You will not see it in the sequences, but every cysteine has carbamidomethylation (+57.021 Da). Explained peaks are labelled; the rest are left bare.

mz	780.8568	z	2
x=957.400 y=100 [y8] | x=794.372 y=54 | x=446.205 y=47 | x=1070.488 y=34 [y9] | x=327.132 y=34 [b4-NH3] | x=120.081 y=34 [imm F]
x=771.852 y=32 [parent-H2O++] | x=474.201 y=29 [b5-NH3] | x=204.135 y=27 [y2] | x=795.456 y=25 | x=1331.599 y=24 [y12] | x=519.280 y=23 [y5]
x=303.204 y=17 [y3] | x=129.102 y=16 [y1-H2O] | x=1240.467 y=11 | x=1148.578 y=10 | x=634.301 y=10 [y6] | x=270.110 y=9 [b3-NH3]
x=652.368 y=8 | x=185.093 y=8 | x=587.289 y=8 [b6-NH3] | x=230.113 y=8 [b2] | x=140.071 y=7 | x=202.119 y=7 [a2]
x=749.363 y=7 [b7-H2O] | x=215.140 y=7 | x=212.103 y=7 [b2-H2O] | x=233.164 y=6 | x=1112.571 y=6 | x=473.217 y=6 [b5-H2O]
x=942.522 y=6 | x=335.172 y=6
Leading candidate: QTGGFIYCDSEVGK (near certain, 99%)
Modified residues: only the fixed ones; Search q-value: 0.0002; Protein: Sensor kinase CckA (cckA, P0DOA0); Taxon: Brucella abortus; Observed mass: 1559.699 Da

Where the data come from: Taxon: Brucella abortus. Conditions of this sample: strain: 104-M; material: cells. The protein sample was treated with trypsin for digestion. Which instrument? Q Exactive.